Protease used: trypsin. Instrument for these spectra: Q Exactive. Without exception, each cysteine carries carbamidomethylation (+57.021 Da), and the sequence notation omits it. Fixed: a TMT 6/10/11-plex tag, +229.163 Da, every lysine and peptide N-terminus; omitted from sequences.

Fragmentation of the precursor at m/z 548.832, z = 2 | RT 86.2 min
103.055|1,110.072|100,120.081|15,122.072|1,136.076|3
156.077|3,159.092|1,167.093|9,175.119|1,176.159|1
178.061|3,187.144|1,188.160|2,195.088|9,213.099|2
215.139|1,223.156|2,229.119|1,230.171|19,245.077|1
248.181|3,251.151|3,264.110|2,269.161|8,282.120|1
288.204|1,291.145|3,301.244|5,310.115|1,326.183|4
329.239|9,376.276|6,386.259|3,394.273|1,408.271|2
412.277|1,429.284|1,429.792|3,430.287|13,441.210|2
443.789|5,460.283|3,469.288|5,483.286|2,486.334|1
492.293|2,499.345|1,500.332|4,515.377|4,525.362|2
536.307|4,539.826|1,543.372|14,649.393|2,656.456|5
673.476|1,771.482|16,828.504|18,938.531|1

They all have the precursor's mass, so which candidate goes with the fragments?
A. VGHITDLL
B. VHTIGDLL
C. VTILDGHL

(C)

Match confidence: high, 99%
Annotated peaks: y2 269.16 | y3 326.18 | y4 441.21 | b1 329.24 | b2 430.29 | b3 543.37 | b4 656.46 | b5 771.48 | b6 828.50 | b7^2+ 483.29 | y2-H2O 251.15 | b2-H2O 412.28 | b3-H2O 525.36 | a1 301.24 | a3 515.38 | precursor-H2O^2+ 539.83 | internal-GH-CO 167.09 | internal-TI-CO 187.14 | internal-GH 195.09 | internal-TI 215.14 | internal-LD 229.12 | internal-DGH 310.12 | imm H 110.07 | cleaved tag 230.17